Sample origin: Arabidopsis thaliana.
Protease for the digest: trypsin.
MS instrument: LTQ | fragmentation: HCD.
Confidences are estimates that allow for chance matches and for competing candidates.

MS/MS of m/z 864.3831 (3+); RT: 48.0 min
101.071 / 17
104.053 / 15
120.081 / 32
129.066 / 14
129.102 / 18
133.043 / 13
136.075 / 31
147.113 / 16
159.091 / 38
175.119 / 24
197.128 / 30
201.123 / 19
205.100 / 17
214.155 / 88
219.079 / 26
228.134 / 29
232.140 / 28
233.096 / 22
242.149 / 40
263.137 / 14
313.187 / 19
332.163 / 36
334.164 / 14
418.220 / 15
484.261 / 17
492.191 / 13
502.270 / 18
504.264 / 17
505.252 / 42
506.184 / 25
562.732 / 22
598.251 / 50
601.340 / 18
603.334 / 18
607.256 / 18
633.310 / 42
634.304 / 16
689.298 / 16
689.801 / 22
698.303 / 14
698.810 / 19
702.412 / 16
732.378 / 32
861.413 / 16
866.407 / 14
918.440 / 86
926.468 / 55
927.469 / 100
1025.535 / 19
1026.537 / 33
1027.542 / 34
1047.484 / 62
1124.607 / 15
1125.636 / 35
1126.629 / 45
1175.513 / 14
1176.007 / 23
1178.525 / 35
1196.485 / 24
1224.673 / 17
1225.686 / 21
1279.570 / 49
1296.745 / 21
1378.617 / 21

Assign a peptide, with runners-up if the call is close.
QIAC[Carbamidomethyl]GDSHC[Carbamidomethyl]LAVTMEGEVQSWGR (confidence 99%)

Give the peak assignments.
{"101.071": "a1", "104.053": "imm(M)", "133.043": "imm(C(cam))", "159.091": "imm(W)", "175.119": "y1", "201.123": "int(VT)", "205.100": "int(TM-CO)", "214.155": "a2", "228.134": "int(VQ)", "232.140": "y2", "233.096": "int(TM)", "242.149": "b2", "313.187": "b3", "332.163": "int(VTM)", "418.220": "y3", "505.252": "y4", "562.732": "b10-H2O²⁺", "598.251": "b11-H2O²⁺", "607.256": "b11²⁺", "633.310": "y5", "698.303": "b13-H2O²⁺", "698.810": "b13-H2O²⁺ iso1", "732.378": "y6", "861.413": "y7", "918.440": "y8", "1047.484": "y9", "1175.513": "y21²⁺", "1176.007": "y21²⁺ iso1", "1178.525": "y10", "1196.485": "b11-NH3", "1279.570": "y11"}

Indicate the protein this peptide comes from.
Ultraviolet-B receptor UVR8 (UVR8, Q9FN03), residues 124 to 146.